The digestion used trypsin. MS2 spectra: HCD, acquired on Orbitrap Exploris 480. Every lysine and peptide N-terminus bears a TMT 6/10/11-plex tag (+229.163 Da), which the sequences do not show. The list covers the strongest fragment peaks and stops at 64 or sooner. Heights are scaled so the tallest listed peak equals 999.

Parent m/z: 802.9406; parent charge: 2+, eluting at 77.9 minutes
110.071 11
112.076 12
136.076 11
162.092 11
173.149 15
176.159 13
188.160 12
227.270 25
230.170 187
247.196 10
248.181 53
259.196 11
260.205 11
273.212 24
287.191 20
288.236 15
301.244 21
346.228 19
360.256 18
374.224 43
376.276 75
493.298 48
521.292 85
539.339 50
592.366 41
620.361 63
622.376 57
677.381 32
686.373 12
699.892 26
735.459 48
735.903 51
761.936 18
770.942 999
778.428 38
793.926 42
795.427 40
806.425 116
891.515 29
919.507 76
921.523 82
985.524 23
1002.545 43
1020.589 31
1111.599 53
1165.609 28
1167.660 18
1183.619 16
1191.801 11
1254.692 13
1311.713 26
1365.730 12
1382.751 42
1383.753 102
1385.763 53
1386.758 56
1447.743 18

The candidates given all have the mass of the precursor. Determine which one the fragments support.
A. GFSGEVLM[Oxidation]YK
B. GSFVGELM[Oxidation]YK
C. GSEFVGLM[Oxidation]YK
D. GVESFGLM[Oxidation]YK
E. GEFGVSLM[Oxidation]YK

B, GSFVGELM[Oxidation]YK. For the b and y ions, the match counts are 7 for A, 11 for B, 7 for C, 6 for D and 6 for E.

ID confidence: high, 99%
Peaks accounted for:
ion	m/z
y1 +K	376.28
y2 +Y	539.34
y3 +M[Oxidation]	686.37
y6 +GEL	985.52
b1 +G	287.19
b2 +S	374.22
b3 +F	521.29
b4 +V	620.36
b5 +G	677.38
b6 +E	806.43
b7 +L	919.51
y3-64	622.38
y4-64	735.46
y6-64	921.52
y7-64	1020.59
y8-64	1167.66
y9-64	1254.69
b8-64	1002.55
b9-64	1165.61
a1	259.20
a2	346.23
a3	493.30
a4	592.37
a6	778.43
a7	891.52
precursor-64^2	770.94
Imm-Y	136.08
tag ion	230.17